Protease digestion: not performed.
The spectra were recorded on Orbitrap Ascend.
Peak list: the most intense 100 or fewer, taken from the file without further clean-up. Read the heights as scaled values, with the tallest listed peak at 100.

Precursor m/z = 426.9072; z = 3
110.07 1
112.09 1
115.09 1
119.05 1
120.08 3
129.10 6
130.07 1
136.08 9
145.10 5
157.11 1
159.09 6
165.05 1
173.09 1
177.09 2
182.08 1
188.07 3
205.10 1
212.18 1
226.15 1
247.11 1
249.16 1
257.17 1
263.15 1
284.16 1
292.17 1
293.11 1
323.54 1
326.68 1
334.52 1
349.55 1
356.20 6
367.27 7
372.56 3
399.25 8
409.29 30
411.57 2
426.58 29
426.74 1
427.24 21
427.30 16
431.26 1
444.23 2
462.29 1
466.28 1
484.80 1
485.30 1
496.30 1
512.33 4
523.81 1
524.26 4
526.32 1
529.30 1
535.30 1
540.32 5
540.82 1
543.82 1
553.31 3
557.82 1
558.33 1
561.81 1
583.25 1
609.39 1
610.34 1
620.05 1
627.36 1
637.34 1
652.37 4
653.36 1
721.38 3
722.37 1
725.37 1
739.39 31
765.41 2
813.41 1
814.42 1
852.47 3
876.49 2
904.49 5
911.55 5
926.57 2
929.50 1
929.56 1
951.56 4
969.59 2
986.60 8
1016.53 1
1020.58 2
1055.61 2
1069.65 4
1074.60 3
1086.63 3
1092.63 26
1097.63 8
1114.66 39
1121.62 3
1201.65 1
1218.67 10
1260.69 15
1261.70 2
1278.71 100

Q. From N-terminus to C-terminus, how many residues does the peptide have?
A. It has 11 residues.

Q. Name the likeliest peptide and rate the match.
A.
1. RAAGALSKRYW - 0.99

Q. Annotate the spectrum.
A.
1278.71: precursor
739.39: y(5)
136.08: Y immonium
159.09: W immonium
356.20: b(4)
540.32: b(6)
911.55: b(9)
512.33: a(6)
524.26: y(3)
721.38: y(5)-H2O
852.47: y(6)
722.37: y(5)-NH3
112.09: R-NH3 immonium
627.36: b(7)
529.30: b(10)-NH3^2+
326.68: y(4)^2+
535.30: internal SKRY
205.10: y(1)

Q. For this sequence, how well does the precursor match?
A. The calculated value is m/z 426.9070, and the resulting error is +0.4 ppm.

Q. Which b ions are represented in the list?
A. b4, b6, b7 and b9.

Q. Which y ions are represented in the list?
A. y1, y3, y4, y5 and y6.